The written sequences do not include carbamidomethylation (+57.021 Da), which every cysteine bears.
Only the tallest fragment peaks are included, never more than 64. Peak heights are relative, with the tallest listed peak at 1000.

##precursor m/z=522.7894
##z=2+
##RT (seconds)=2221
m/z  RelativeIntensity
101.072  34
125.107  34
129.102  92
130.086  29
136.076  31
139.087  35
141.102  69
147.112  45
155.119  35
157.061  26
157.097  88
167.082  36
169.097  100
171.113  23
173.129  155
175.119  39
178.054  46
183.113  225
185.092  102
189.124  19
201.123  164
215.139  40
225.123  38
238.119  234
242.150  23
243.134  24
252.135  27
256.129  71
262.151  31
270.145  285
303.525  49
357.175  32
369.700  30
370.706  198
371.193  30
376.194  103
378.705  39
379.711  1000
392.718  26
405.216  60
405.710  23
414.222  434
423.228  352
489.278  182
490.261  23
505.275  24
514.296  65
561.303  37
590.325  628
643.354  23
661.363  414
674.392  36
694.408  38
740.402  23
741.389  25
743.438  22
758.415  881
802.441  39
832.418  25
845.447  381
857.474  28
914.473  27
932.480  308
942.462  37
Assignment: LEQLASEVR (probable)
Mods: none; Monoisotopic mass: 1043.5611 Da; Intensity explained: 5%; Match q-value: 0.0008; Measured neutral mass: 1043.564 Da
Peak labels:
101.072  immonium Q
175.119  y1
215.139  a2
225.123  b2-H2O
243.134  b2
371.193  b3
392.718  y7-H2O 2+
490.261  y4
561.303  y5
674.392  y6
802.441  y7
914.473  y8-NH3
Probably co-isolated: LSSPATLNSR, charge 2, m/z 523.29; its peaks: b2 201.123, y2 262.151, y3 376.194, y4 489.278, y5 590.325, y6 661.363, y7 758.415, y8 845.447, y9 932.480

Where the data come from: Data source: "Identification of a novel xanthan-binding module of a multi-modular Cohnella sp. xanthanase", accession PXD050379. The sample under study is from Cohnella sp. The sample: strain: 56 VKM B-36720; genome: JAZDQE000000000; material: culture supernatant (secretome); extract: in-gel tryptic digest. Proteins were proteolysed with trypsin. Acquisition: HCD on Q Exactive HF.